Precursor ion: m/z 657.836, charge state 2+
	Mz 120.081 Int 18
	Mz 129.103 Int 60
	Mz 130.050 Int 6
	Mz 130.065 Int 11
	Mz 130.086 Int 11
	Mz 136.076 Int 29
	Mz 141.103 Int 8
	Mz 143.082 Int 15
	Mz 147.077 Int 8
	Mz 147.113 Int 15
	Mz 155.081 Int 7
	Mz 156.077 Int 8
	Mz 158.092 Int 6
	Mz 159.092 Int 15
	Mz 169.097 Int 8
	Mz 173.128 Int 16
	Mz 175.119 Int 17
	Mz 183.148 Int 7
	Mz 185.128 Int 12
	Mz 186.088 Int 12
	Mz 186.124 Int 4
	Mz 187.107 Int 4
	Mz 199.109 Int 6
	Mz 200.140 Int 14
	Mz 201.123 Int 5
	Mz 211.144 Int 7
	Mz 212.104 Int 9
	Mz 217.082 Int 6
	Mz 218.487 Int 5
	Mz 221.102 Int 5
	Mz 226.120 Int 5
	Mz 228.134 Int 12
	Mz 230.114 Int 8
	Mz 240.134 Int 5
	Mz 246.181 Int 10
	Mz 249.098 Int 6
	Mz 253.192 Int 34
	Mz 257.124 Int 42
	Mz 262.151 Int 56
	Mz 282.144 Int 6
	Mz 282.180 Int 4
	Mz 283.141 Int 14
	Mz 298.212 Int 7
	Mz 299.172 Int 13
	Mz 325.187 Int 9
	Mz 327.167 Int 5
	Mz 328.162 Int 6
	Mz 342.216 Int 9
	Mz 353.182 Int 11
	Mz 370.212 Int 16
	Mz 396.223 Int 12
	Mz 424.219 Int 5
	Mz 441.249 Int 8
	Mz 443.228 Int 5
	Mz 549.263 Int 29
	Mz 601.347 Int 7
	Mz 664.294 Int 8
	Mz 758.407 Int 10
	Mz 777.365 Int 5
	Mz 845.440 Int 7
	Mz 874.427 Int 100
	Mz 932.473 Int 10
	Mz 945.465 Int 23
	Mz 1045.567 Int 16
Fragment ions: y1 +R (175.119), y2 +S (262.151), y5 +TAD (549.263), y6 +D (664.294), y8 +PL (874.427), y9 +A (945.465), b2 +AA (143.082), b3 +N (257.124), b4 +L (370.212), b5 +A (441.249), y1-17 (158.092), b4-17 (353.182), b5-17 (424.219), a4 (342.216), int LAP (282.180), int ANL (299.172), int NLAP (396.223)
Peptide call: AANLAPLDTADSR - 75%; alternatively AANIAPLDTADSR - 25%
Observed mass: 1313.657 Da

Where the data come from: Conditions of this sample: material: conidial surface peptides (trypsin shaving); medium: potato dextrose agar. Enzymatic digestion was performed using trypsin. Instrument of acquisition: Q Exactive HF.